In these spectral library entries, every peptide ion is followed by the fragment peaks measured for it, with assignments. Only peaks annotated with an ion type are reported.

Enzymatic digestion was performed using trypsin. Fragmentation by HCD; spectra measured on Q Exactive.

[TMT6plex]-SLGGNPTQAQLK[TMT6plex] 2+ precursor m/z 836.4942
200.103 = 3 <internal QA>;
230.170 = 100 <tag ion>;
289.207 = 17 <a1>;
309.155 = 7 <internal PTQ-H2O>;
317.202 = 42 <b1>;
327.166 = 9 <internal PTQ>;
328.161 = 3 <internal QAQ>;
376.275 = 46 <y1>;
398.203 = 3 <internal PTQA>;
402.291 = 12 <a2>;
412.275 = 3 <b2-H2O>;
430.286 = 14 <b2>;
487.307 = 20 <b3>;
489.359 = 30 <y2>;
526.261 = 4 <internal PTQAQ>;
544.328 = 15 <b4>;
600.391 = 8 <y3-NH3>;
617.418 = 13 <y3>;
630.376 = 30 <a5>;
658.372 = 47 <b5>;
688.454 = 18 <y4>;
799.482 = 5 <y5-NH3>;
816.513 = 8 <y5>;
838.462 = 3 <b7-H2O>;
856.473 = 8 <b7>;
956.536 = 3 <a8>;
984.530 = 11 <b8>;
1014.613 = 16 <y7>;
1055.567 = 8 <b9>;
1183.628 = 7 <b10>;
1355.783 = 3 <y11>
Confidence in the match: confident, 99%

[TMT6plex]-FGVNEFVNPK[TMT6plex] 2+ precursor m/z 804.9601
120.081 = 9 <F immonium>;
230.170 = 100 <tag ion>;
244.092 = 5 <internal NE>;
349.243 = 9 <a1>;
376.275 = 35 <y1>;
377.238 = 13 <b1>;
391.160 = 4 <internal NEF>;
434.259 = 20 <b2>;
473.328 = 45 <y2>;
505.333 = 10 <a3>;
533.328 = 11 <b3>;
587.371 = 8 <y3>;
647.371 = 12 <b4>;
686.439 = 4 <y4>;
748.418 = 10 <a5>;
776.413 = 25 <b5>;
895.488 = 9 <a6>;
923.482 = 18 <b6>;
994.556 = 5 <a7>;
1022.551 = 5 <b7>;
1136.596 = 6 <b8>
Confidence in the match: confident, 99%

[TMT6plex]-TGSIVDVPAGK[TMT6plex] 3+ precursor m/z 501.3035
141.102 = 28 <internal PA-CO>;
169.097 = 12 <internal PA>;
187.107 = 5 <internal VD-CO>;
215.102 = 8 <internal VD>;
230.170 = 62 <tag ion>;
301.197 = 11 <y4²⁺>;
303.223 = 7 <a1>;
331.217 = 14 <b1>;
376.275 = 35 <y1>;
388.238 = 11 <b2>;
433.296 = 73 <y2>;
447.276 = 17 <a3>;
457.260 = 12 <b3-H2O>;
475.271 = 77 <b3>;
504.334 = 89 <y3>;
560.360 = 32 <a4>;
570.344 = 7 <b4-H2O>;
588.355 = 67 <b4>;
601.386 = 67 <y4>;
659.428 = 5 <a5>;
687.423 = 19 <b5>;
802.450 = 100 <b6>
Confidence in the match: confident, 99%